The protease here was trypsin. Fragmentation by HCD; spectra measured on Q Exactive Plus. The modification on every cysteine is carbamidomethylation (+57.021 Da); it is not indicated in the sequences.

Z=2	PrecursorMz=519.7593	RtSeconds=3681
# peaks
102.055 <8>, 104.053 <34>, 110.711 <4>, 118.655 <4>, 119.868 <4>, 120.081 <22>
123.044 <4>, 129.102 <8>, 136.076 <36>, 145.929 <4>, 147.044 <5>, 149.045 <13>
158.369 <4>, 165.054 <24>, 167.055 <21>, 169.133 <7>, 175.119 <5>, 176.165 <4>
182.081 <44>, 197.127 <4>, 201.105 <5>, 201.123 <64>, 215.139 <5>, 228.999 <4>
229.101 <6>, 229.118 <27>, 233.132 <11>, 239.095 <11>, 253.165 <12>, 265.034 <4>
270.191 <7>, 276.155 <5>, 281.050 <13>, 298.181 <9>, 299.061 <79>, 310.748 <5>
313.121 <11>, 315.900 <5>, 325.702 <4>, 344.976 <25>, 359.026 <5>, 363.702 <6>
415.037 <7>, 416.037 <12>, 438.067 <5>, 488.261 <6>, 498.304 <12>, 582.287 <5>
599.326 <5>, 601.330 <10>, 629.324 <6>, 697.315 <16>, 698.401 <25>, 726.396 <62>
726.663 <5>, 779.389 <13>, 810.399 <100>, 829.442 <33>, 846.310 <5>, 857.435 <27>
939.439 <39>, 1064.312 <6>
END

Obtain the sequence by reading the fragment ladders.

For the precursor at m/z 519.7593 in charge state 2+, the neutral mass is 1037.504 Da.

The y-ion series, read from the C-terminus, with a start of 19.018 (water plus a proton):
y1 182.081: +163.063 = Y
y2 313.121: +131.040 = M
y(n) 697.315: +384.194 = an unresolved gap
y(n) 810.399: +113.084 = L/I
y(n) 939.439: +129.040 = E
From the last y ion up to MH+: 99.07 = V

For the b series, read from the N-terminus and start from a proton (1.007):
b2 229.118: +228.111 = a gap, perhaps D + L/I, or E + V, or M + P
b4 498.304: +269.186 = a gap, perhaps L/I + R
b6 726.396: +228.092 = a gap, perhaps D + L/I, or E + V, or M + P, or N + N
b7 857.435: +131.039 = M
From the last b ion up to MH+ less water: 163.07 = Y

Across the two ladders, b 498.304 to the complement of y 697.315: 156.10 = R

These steps get as far as VELR<gap 228.092>MY, leaving the gaps open. Read L as L or I.

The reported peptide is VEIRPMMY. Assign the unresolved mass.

228.092: PM, 228.093 by calculation
Calculated mass 1037.504 Da; observed 1037.504 Da.

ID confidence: 99%
Peak identities: 182.081 = y1+ +Y | 313.121 = y2+ +M | 697.315 = y5+ +RPM | 810.399 = y6+ +I | 939.439 = y7+ +E | 229.118 = b2+ +VE | 498.304 = b4+ +IR | 298.181 = b5++ +P | 726.396 = b6+ +M | 363.702 = b6++ | 857.435 = b7+ +M | 201.123 = a2+ | 698.401 = a6+ | 829.442 = a7+ | 201.105 = PM-CO internal | 229.101 = PM internal | 270.191 = IR internal | 102.055 = immonium E | 104.053 = immonium M | 136.076 = immonium Y